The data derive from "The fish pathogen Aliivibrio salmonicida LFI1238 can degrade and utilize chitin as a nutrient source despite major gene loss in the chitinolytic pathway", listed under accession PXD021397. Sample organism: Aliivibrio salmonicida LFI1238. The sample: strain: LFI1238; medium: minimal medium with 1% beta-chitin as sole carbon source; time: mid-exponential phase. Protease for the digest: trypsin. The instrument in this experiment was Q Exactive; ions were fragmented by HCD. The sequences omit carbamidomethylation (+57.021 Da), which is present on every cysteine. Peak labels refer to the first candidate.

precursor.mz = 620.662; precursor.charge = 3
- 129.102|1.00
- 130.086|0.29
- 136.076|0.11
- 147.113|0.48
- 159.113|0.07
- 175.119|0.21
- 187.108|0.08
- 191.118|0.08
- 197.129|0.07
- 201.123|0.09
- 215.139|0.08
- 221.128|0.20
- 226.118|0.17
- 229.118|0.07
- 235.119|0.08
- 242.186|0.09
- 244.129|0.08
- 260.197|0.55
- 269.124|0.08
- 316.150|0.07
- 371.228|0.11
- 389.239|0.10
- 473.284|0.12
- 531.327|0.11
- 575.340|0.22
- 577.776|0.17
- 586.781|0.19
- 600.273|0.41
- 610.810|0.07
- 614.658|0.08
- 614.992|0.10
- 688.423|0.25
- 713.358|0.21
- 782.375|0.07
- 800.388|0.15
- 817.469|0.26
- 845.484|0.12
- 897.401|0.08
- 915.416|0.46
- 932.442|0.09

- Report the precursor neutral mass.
  Multiplying (m/z − 1.00728) by 3 gives a neutral mass of 1858.964 Da.

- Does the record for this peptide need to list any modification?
  No.

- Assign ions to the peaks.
  y1 147.113
y2 260.197
y3 389.239
y5 575.340
y6 688.423
y7 817.469
y8++ 473.284
b5 600.273
b6 713.358
b7 800.388
b8 915.416
b10++ 586.781
y1-H2O 129.102
y1-NH3 130.086
y2-H2O 242.186
y3-H2O 371.228
b2-NH3 269.124
b7-H2O 782.375
b8-H2O 897.401
b10-H2O++ 577.776
p-H2O+++ 614.658
p-NH3+++ 614.992
int(SV-CO) 159.113
int(SV) 187.108
int(LS) 201.123
int(VE) 229.118
int(DK) 244.129
int(LSD) 316.150

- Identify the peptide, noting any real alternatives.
  1. ERQGELSDKELSVELK: 99%

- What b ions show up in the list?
  b5, b6, b7, b8 and b10.

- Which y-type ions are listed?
  y1, y2, y3, y5, y6, y7 and y8.

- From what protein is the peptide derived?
  tyrosine ammonia-lyase (VSAL_I2097, B6EI44), residues 458 to 473.